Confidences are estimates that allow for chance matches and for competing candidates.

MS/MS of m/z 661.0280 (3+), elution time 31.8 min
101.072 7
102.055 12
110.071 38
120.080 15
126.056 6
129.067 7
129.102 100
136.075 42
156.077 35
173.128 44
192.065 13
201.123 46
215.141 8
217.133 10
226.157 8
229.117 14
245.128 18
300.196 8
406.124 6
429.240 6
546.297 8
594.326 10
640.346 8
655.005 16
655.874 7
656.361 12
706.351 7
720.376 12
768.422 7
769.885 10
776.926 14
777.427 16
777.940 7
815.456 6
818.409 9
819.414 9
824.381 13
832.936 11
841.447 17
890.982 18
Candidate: SLVELETKNNQTKLNLH 90%
Modifications: none
Mass error: -0.9 ppm
Intensity explained: 47%
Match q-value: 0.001
Protein: Dihydropteridine reductase (LOC103508335, A0A3Q0IR64)
Taxon: Diaphorina citri
Order not fixed by the main ion series: S1-L2, T7-L16
Annotated peaks: y_1 (156.077); y_11++ (655.874); y_12++ (720.376); y_13++ (776.926); y_14++ (841.447); y_15++ (890.982); y_15+++ (594.326); b_2 (201.123); b_3 (300.196); b_4 (429.240); y_13-NH3++ (768.422); y_14-NH3++ (832.936); a_2 (173.128); Imm-Q (101.072); Imm-E (102.055); Imm-H (110.071); y_13++ 13C (777.427)

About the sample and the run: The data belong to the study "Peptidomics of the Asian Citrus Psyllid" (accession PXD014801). Species of origin: Diaphorina citri. Peptides extracted with phenol, chloroform/methanol or TCA/acetone methods, separated by centrifugal ultrafiltration, desalted, and analysed by high-resolution LC-MS/MS on an Orbitrap Fusion Lumos. Take into account that no protease digestion was applied to these peptides. Run on Orbitrap Fusion Lumos.